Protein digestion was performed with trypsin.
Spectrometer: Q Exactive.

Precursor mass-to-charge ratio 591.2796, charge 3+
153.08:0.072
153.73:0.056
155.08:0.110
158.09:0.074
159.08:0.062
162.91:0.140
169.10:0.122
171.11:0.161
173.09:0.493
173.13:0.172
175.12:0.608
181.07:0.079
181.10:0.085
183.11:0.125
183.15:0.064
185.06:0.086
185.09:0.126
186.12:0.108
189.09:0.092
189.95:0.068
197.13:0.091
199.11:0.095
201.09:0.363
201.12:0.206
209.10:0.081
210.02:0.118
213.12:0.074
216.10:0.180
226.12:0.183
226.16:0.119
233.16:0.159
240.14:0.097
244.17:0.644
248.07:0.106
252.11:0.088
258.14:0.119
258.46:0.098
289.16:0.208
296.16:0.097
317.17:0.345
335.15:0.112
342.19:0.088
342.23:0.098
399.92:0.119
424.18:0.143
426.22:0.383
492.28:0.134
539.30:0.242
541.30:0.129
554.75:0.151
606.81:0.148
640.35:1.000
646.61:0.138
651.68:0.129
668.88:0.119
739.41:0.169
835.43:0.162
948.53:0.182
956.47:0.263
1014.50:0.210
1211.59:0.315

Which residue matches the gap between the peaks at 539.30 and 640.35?
The gap equals 101.05 and corresponds to threonine (T), which has a residue mass of 101.05.

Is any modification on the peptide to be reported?
Yes, specifically carbamidomethylation on C5 and carbamidomethylation on C8.

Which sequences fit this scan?
EALSC[Carbamidomethyl]PTC[Carbamidomethyl]NVTIHNR (high, 99%)

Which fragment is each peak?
{"175.12": "y1", "289.16": "y2", "426.22": "y3", "539.30": "y4", "640.35": "y5", "1211.59": "y10", "201.09": "b2", "158.09": "y1-NH3", "296.16": "b3-H2O", "173.09": "a2"}

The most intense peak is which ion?
m/z 640.35 is due to y5, that is, the last 5 residues (TIHNR), charge 1+.

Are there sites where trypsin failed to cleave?
Zero.

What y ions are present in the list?
y1, y2, y3, y4, y5 and y10.